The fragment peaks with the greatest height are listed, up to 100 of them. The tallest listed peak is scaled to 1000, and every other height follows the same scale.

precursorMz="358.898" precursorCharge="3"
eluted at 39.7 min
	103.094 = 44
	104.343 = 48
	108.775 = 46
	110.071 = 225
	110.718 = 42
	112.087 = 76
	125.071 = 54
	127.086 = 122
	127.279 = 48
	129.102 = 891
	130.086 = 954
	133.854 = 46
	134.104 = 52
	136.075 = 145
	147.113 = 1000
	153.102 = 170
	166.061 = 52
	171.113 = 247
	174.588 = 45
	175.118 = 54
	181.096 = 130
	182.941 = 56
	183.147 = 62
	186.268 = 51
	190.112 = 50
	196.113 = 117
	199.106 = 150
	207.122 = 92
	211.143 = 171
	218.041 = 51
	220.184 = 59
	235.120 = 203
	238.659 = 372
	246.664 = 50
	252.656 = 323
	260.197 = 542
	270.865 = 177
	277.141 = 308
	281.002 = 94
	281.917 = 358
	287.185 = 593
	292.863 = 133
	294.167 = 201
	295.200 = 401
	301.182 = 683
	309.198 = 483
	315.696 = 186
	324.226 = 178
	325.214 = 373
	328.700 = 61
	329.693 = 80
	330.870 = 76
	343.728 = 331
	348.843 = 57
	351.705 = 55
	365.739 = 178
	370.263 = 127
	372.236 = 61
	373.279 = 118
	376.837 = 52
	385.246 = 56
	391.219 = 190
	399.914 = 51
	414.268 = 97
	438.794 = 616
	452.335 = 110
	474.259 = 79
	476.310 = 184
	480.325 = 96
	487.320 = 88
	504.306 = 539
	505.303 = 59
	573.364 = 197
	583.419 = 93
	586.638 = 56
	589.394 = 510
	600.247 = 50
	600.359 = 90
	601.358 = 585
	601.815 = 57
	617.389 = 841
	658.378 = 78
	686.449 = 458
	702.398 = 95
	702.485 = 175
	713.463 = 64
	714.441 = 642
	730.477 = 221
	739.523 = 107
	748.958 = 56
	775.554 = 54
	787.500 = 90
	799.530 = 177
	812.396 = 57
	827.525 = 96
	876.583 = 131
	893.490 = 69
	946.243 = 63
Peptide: TPHRPLILK
Confidence in the match: 99%
Next best: none found
Mods: none; Chemical formula: C50H87N15O11; Monoisotopic mass: 1073.6709 Da; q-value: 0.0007; Organism: Homo sapiens; Order taken from the database: P5-L6
Assigned peaks:
- Imm-H, 110.071
- Imm-R-NH3, 112.087
- y1-H2O, 129.102
- y1-NH3, 130.086
- y1, 147.113
- a2, 171.113
- b2-H2O, 181.096
- b2, 199.106
- y2, 260.197
- y7³⁺, 292.863
- internal PLI, 324.226
- y8³⁺, 325.214
- b6²⁺, 351.705
- y6²⁺, 370.263
- y3, 373.279
- internal PHR, 391.219
- y7²⁺, 438.794
- b4-H2O, 474.259
- y8²⁺, 487.320
- internal HRPL, 504.306
- y5, 583.419
- internal PHRPL, 601.358
- b6, 702.398
- internal PHRPLI, 714.441
- y6, 739.523
- y7, 876.583

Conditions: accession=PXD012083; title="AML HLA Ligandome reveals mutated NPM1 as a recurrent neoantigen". The sample was sourced from Homo sapiens. Conditions of this sample: material: peripheral blood mononuclear cells; clinical group: acute myeloid leukemia; extract: HLA-bound peptides (immunoprecipitation). Measurement was carried out with no protease digestion. How were the ions fragmented? By HCD.